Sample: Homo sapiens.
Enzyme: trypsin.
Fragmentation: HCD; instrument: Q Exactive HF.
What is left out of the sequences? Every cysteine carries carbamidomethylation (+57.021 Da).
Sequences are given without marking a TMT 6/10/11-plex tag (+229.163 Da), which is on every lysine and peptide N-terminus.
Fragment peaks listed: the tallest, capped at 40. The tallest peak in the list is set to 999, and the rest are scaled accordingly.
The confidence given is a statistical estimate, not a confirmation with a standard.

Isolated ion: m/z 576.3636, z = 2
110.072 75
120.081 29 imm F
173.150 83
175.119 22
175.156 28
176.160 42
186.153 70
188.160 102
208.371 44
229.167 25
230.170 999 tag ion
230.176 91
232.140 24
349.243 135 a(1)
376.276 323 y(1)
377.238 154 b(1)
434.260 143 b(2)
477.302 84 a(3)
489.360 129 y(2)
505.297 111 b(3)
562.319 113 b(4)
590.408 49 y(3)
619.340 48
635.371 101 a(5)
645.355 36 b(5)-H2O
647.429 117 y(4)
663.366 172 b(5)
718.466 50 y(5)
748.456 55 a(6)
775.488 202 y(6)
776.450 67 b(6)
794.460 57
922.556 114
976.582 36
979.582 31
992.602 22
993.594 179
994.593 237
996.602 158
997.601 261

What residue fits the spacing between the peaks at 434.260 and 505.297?
The separation is 71.037, consistent with alanine (A) at residue mass 71.037.

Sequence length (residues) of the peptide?
Residues: 7.

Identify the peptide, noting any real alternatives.
* FGAGTLK 0.99

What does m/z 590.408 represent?
The signal at m/z 590.408 is annotated y(3): the last 3 residues (TLK), charge 1+.

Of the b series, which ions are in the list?
b1, b2, b3, b4, b5 and b6.

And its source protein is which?
Rab-like protein 3 (RABL3, Q5HYI8), residues 225 to 231.